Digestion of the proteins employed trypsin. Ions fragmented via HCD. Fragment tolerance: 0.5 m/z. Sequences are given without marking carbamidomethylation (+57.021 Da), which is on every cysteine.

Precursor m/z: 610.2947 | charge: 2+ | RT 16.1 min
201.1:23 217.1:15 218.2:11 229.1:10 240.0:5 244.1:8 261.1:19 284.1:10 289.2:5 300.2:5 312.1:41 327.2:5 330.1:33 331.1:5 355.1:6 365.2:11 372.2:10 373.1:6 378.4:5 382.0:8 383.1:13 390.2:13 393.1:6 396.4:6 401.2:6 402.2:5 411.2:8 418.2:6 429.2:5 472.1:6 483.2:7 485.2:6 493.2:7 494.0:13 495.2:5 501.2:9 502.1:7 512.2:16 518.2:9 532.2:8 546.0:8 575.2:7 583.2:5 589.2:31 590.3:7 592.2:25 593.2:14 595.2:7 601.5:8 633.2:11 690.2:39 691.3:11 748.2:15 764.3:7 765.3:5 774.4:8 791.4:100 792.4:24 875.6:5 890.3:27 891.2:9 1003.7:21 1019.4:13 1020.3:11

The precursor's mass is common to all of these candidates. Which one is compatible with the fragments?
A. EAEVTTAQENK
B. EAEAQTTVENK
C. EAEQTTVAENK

EAEVTTAQENK, listed as A.

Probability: 99%
Fragment annotation: y2 (261.1); y3 (390.2); y4 (518.2); y5 (589.2); y6 (690.2); y7 (791.4); y8 (890.3); y9 (1019.4); y10++ (546.0); b2 (201.1); b3 (330.1); b4 (429.2); y2-NH3 (244.1); y3-H2O (372.2); y7-NH3 (774.4); b3-H2O (312.1); b4-H2O (411.2); b5-H2O (512.2); a4 (401.2); y4-NH3 or y9-H2O++ (501.2); y5 isotope (590.3); y6 isotope (691.3); y7 isotope (792.4); y8 isotope (891.2)